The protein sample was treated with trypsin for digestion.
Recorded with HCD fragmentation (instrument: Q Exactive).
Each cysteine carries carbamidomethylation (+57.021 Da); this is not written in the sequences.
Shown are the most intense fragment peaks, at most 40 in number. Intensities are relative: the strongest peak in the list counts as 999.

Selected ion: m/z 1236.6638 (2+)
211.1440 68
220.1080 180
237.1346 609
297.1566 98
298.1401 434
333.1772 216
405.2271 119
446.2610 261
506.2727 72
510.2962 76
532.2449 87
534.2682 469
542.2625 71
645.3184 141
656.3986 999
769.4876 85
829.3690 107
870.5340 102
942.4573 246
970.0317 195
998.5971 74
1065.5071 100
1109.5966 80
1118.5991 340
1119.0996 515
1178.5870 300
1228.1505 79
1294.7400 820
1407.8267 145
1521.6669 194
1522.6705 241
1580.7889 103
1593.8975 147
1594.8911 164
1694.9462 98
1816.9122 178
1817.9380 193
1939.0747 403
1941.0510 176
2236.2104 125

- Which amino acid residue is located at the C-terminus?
  Lysine (K)

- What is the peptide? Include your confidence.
  VHPAEPFTGELPAQQTLPILGEK (confidence 0.99)

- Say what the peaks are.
  656.3986 (y6) | 1294.7400 (y12) | 237.1346 (b2) | 1119.0996 (y21^2+i) | 534.2682 (b5) | 298.1401 (int PAE) | 1939.0747 (y18) | 1118.5991 (y21^2) | 1178.5870 (b11) | 446.2610 (y4) | 333.1772 (y3) | 970.0317 (y18^2) | 1816.9122 (b17) | 1594.8911 (y15+i) | 1593.8975 (y15) | 1407.8267 (y13) | 2236.2104 (y21) | 405.2271 (b4) | 870.5340 (y8) | 1065.5071 (b10) | 297.1566 (int PAQ) | 1694.9462 (y16) | 532.2449 (int PFTGE) | 769.4876 (y7) | 1109.5966 (y21-H2O^2) | 1228.1505 (precursor-NH3^2) | 510.2962 (int PILGE) | 998.5971 (y9) | 506.2727 (a5) | 542.2625 (int PAEPF) | 211.1440 (int LP)